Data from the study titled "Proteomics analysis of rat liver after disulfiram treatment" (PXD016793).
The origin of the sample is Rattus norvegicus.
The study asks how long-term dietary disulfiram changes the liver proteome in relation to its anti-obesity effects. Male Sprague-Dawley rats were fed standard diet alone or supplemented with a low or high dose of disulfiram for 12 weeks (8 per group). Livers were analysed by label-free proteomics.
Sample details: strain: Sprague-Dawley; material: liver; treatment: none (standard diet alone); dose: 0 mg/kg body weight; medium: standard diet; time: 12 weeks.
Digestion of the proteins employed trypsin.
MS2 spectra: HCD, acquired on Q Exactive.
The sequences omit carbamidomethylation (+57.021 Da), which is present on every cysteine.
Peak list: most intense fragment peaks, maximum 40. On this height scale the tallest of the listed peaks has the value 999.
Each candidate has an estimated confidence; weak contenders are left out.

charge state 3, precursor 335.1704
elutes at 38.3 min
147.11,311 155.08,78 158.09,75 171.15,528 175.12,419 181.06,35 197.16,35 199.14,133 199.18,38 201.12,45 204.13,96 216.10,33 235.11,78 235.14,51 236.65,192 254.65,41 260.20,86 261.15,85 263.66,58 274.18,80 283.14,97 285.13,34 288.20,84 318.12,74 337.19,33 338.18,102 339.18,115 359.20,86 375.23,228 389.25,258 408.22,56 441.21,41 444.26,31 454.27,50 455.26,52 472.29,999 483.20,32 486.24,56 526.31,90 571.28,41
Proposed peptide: SQDFHTLR
Match probability: 0.99
Theoretical neutral mass: 1002.4883 Da
Mass error: +1.1 ppm
Bonds covered: 6 of 7
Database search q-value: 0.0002
Taxon: Rattus norvegicus
Measured neutral mass: 1002.489 Da
Marked peaks:
147.11,311(unknown) 155.08,78(unknown) 158.09,75(y1-NH3+) 171.15,528(unknown) 175.12,419(y1+) 181.06,35(unknown) 197.16,35(unknown) 199.14,133(unknown) 199.18,38(unknown) 201.12,45(unknown) 204.13,96(unknown) 216.10,33(b2+) 235.11,78(unknown) 235.14,51(unknown) 236.65,192(unknown) 254.65,41(y4-H2O++) 260.20,86(unknown) 261.15,85(unknown) 263.66,58(y4++) 274.18,80(unknown) 283.14,97(unknown) 285.13,34(unknown) 288.20,84(y2+) 318.12,74(unknown) 337.19,33(y5++) 338.18,102(unknown) 339.18,115(unknown) 359.20,86(unknown) 375.23,228(unknown) 389.25,258(y3+) 408.22,56(unknown) 441.21,41(unknown) 444.26,31(unknown) 454.27,50(unknown) 455.26,52(unknown) 472.29,999(unknown) 483.20,32(unknown) 486.24,56(unknown) 526.31,90(y4+) 571.28,41(unknown)